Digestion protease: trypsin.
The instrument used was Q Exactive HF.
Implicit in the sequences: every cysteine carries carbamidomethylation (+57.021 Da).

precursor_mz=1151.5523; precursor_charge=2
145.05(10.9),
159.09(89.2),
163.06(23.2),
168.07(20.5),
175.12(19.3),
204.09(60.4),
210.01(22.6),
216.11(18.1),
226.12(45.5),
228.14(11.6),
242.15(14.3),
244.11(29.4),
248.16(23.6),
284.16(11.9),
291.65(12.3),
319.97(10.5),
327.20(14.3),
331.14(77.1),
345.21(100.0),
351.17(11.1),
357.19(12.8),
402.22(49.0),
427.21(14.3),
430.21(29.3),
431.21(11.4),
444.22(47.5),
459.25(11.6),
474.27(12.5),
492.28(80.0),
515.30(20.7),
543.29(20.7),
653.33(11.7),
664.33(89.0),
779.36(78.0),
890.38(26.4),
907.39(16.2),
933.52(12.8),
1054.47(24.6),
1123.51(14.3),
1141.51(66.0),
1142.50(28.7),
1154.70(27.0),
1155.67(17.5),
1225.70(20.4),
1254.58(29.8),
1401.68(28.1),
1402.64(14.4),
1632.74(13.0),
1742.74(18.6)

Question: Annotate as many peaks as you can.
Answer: 248.16 [y2]; 345.21 [y3]; 492.28 [y4]; 664.33 [y6]; 779.36 [y7]; 1054.47 [y9]; 1141.51 [y10]; 1254.58 [y11]; 1401.68 [y12]; 430.21 [b4]; 543.29 [b5]; 327.20 [y3-18]; 474.27 [y4-18]; 890.38 [y8-17]; 1123.51 [y10-18]; 226.12 [b3-18]; 402.22 [a4]; 515.30 [a5]; 216.11 [internal-GW-28]; 242.15 [internal-LQ]; 244.11 [internal-GW]; 331.14 [internal-SGW]; 357.19 [internal-GWL]; 444.22 [internal-SGWL]; 159.09 [W immonium]

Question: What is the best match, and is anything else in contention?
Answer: VSGWLQTEFLSFQDGDFPTK
ID confidence: 99%

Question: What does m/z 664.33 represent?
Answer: The annotation at m/z 664.33 is y6, which stands for the last 6 residues (GDFPTK), charge 1+.

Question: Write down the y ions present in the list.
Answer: y2, y3, y4, y6, y7, y9, y10, y11 and y12.